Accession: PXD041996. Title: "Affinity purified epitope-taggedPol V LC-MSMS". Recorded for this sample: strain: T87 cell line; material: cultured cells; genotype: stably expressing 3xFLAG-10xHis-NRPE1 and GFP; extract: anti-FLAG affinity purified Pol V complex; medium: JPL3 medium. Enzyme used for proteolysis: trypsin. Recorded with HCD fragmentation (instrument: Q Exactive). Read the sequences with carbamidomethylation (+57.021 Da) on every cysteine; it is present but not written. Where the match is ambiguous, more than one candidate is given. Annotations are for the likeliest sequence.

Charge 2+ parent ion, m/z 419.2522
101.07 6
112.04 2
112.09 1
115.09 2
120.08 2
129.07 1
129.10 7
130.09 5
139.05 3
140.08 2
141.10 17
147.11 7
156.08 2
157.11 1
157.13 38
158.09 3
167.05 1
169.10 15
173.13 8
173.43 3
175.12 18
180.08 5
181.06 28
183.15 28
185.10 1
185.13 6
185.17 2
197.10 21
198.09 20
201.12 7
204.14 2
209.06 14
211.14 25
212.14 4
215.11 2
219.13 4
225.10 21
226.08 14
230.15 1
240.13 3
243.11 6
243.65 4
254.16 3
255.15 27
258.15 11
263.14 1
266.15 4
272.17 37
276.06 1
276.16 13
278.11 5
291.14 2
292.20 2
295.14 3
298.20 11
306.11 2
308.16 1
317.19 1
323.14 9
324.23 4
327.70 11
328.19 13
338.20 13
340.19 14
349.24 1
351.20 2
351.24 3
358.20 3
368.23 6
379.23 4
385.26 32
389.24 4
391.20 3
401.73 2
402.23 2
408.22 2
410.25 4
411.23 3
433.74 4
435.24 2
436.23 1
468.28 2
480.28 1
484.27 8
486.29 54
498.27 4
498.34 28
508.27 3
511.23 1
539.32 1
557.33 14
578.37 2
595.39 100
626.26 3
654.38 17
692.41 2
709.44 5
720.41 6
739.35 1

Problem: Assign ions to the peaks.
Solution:
101.07: a1
112.09: Imm-R-NH3
157.11: y1-H2O
158.09: y1-NH3
175.12: y1
215.11: a2
225.10: b2-H2O
226.08: b2-NH3
243.11: b2
254.16: y2-H2O
255.15: y2-NH3
272.17: y2
298.20: y5(2+)
323.14: b3-NH3
324.23: internal PLL
368.23: y3-NH3
385.26: y3
410.25: precursor-H2O(2+)
435.24: b4-H2O
498.34: y4
578.37: y5-NH3
595.39: y5
692.41: y6-NH3
709.44: y6

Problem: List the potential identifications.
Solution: QNPLLPR, probability 99%

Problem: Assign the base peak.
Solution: For m/z 595.39, the assignment is y5: the last 5 residues (PLLPR), charge 1+.

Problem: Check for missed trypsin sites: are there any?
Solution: None.